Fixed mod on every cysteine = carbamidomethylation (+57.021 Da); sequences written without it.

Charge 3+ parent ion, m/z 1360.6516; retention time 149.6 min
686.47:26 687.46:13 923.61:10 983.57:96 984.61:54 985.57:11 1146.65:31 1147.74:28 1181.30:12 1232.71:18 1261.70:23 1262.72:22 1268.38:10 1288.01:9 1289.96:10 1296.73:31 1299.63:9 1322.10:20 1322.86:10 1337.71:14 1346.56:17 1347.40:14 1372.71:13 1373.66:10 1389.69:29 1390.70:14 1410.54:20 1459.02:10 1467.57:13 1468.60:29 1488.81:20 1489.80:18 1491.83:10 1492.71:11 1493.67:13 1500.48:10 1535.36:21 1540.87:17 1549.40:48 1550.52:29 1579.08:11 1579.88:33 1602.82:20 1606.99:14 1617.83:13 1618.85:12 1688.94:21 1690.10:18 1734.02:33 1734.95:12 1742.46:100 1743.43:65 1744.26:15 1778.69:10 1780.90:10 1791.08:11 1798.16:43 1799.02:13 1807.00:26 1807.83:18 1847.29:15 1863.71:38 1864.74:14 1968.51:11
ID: LAGILEPNDGTCHLN[Deamidated]GDGYYTEAEVQDYPSIGQIIQK, leaning
Precursor neutral mass: 4078.933 Da
Peak annotations: {"1742.46": "y31 2+", "983.57": "y9", "984.61": "y9 M+1", "1549.40": "b28 2+", "1863.71": "y33 2+", "1296.73": "b24 2+", "1146.65": "y10", "1389.69": "y12", "1147.74": "y10 M+1", "1807.00": "y32 2+", "686.47": "y6", "1261.70": "y11", "1262.72": "y11 M+1", "1688.94": "y15", "1488.81": "y13", "1690.10": "y15 M+1", "1489.80": "y13 M+1", "1346.56": "b25 2+", "1847.29": "b34 2+", "1390.70": "y12 M+1", "1372.71": "y12-NH3", "687.46": "y6 M+1", "1617.83": "y14", "1467.57": "b27 2+", "1618.85": "y14 M+1", "1579.08": "y28 2+", "1492.71": "b14 M+1", "1491.83": "b14", "1500.48": "y26 2+", "1778.69": "b17", "923.61": "b9", "1373.66": "y12-NH3 M+1", "1299.63": "y35 3+"}

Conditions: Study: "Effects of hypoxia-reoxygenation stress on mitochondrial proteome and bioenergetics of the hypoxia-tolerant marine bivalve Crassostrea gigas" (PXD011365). Material from Magallana gigas was analysed. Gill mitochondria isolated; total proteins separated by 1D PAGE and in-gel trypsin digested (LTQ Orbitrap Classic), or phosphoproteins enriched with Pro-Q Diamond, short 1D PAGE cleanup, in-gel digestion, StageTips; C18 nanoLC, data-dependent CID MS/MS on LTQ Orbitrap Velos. Sample conditions: material: gill mitochondria; extract: phosphoprotein-enriched mitochondrial proteins. Digestion was done with trypsin. Fragmentation mode: CID. MS2 resolution: low (0.5 m/z tolerance).